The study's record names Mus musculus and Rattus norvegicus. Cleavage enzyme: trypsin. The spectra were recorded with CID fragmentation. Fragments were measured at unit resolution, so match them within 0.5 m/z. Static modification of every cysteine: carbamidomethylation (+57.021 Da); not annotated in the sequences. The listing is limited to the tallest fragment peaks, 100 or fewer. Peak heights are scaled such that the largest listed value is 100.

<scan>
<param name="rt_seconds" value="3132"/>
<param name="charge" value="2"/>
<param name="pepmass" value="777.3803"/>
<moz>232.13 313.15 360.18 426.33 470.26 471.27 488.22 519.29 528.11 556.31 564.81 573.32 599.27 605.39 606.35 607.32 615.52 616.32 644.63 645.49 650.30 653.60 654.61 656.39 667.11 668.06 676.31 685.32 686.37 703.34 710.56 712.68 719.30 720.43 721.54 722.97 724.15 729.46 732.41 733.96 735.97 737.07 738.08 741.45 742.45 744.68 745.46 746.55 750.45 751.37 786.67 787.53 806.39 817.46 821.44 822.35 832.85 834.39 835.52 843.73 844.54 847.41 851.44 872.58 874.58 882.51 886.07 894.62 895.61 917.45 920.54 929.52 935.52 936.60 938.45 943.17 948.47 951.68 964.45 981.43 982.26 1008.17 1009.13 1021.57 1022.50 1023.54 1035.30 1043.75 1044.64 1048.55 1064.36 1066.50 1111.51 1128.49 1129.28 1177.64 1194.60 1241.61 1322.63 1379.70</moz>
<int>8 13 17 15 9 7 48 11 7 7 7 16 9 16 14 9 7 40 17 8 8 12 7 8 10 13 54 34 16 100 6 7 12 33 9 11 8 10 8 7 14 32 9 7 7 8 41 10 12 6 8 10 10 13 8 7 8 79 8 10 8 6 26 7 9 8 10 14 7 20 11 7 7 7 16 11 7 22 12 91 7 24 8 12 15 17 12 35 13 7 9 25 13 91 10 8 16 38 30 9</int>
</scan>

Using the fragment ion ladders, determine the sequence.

From precursor m/z 777.3803 and charge 2+, the neutral mass comes to 1552.746 Da.

With water plus a proton (19.018) as the starting point, the y ladder from the C-terminus reads:
y2 232.13: +213.11 = a gap (could be G + R, or N + V, in either order)
y3 360.18: +128.05 = K/Q
y4 488.22: +128.04 = K/Q
y5 616.32: +128.10 = K/Q
y6 703.34: +87.02 = S
y7 834.39: +131.05 = M
y8 981.43: +147.04 = perhaps F, or M(+15.99)
y9 1128.49: +147.06 = F
y10 1241.61: +113.12 = L/I
Difference between MH+ and the last y ion: 312.14 = perhaps R + R

b ions read from the N-terminal end; the starting point is a proton (1.007):
b ion 313.15: +312.14 = perhaps R + R
b ion 426.33: +113.18 = L/I
b ion 573.32: +146.99 = F
b ion 720.43: +147.11 = perhaps F, or M(+15.99)
b ion 851.44: +131.01 = M
b ion 938.45: +87.01 = S
b ion 1066.50: +128.05 = K/Q
b ion 1194.60: +128.10 = K/Q
b ion 1322.63: +128.03 = K/Q
b ion 1379.70: +57.07 = G
Interval from the last b ion to the full peptide (MH+ less H2O): 156.04 = R

What the steps support is <312.14>LF<147.11>MS(K/Q)(K/Q)(K/Q)GR; they leave the rest open. Each L may be isoleucine.

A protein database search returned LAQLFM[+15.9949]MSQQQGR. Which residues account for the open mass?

312.14 Da is LAQ, whose residues add up to 312.180.
147.11 Da is M[+15.9949], whose residues add up to 147.035.
Calculated mass 1552.749 Da; observed 1552.746 Da.

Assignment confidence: confident, 99%
Labelled peaks: {"232.13": "y2", "360.18": "y3", "488.22": "y4", "616.32": "y5", "703.34": "y6", "834.39": "y7", "981.43": "y8", "1128.49": "y9", "564.81": "y9++", "1241.61": "y10", "685.32": "y11++", "313.15": "b3", "426.33": "b4", "573.32": "b5", "720.43": "b6", "851.44": "b7", "938.45": "b8", "1066.50": "b9", "1194.60": "b10", "1322.63": "b11", "1379.70": "b12", "470.26": "y4-H2O", "599.27": "y5-NH3", "964.45": "y8-NH3", "1111.51": "y9-NH3", "556.31": "b5-NH3", "920.54": "b8-H2O", "1048.55": "b9-H2O", "1177.64": "b10-NH3", "721.54": "b6 13C", "835.52": "y7 13C", "982.26": "y8 13C"}